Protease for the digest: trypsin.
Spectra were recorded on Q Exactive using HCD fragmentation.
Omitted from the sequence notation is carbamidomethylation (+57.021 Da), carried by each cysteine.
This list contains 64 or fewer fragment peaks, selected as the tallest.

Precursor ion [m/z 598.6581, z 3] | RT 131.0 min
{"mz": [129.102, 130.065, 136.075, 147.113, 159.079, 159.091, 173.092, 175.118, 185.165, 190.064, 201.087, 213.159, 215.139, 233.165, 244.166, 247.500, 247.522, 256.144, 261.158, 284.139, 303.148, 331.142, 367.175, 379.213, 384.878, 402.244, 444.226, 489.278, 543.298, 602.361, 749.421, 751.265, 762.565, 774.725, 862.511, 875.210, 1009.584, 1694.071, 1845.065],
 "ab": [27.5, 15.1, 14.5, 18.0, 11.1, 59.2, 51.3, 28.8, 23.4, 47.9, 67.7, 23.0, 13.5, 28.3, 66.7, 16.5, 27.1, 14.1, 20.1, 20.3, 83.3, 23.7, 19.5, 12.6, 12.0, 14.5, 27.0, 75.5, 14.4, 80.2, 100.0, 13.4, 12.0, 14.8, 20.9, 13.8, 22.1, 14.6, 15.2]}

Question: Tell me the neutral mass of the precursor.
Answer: Evaluating 3 × (m/z − 1.00728) gives 1792.952 Da.

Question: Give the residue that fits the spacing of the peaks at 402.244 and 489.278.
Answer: The interval measures 87.034 and matches serine (S), residue mass 87.032.

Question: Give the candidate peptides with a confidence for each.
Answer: AESPWTIFLFLSNLR, probability 99%

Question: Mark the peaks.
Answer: 175.118 -> y1 | 402.244 -> y3 | 489.278 -> y4 | 602.361 -> y5 | 749.421 -> y6 | 862.511 -> y7 | 1009.584 -> y8 | 201.087 -> b2 | 173.092 -> a2 | 215.139 -> internal TI | 233.165 -> internal IF-CO | 256.144 -> internal PW-CO | 261.158 -> internal IF | 284.139 -> internal PW | 159.091 -> Imm-W

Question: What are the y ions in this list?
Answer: y1, y3, y4, y5, y6, y7 and y8.

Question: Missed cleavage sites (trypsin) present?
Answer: None were missed.